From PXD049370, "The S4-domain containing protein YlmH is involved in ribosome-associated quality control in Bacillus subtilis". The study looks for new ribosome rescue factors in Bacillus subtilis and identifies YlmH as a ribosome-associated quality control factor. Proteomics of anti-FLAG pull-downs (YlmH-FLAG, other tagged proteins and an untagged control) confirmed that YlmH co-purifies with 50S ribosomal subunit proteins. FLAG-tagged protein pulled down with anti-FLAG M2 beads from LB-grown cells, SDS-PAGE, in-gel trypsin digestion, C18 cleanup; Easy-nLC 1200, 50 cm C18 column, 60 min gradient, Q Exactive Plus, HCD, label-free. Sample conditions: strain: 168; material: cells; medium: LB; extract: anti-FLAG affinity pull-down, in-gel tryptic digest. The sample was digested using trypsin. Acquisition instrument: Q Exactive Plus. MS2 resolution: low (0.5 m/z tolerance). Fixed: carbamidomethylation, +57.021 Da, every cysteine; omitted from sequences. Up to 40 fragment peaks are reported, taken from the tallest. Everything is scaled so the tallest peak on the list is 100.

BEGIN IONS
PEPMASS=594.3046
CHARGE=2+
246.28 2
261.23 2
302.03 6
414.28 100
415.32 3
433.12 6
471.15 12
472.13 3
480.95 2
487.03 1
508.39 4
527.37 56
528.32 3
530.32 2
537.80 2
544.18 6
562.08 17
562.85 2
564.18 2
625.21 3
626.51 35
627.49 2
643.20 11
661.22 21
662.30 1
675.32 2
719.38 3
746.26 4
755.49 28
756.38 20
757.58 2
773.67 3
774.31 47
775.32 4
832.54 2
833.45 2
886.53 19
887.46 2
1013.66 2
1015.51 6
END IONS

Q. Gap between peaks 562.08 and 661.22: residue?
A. The peaks are 99.14 apart, matching valine (V) with residue mass 99.07.

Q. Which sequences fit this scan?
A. TAEMEVLPAAR, probability 0.90

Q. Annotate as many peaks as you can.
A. b3 at 302.03, y4 at 414.28, b4 at 433.12, y9++ at 508.39, y5 at 527.37, y5 M+1 at 528.32, b5-H2O at 544.18, b5 at 562.08, y6 at 626.51, y6 M+1 at 627.49, b6-H2O at 643.20, b6 at 661.22, b6 M+1 at 662.30, y7 at 755.49, b7 at 774.31, b7 M+1 at 775.32, y8 at 886.53, y8 M+1 at 887.46, b10 at 1013.66, y9 at 1015.51

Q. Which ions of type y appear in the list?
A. y4, y5, y6, y7, y8 and y9.

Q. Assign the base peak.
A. Ion: y4. m/z: 414.28. Corresponds to the last 4 residues (PAAR), charge 1+.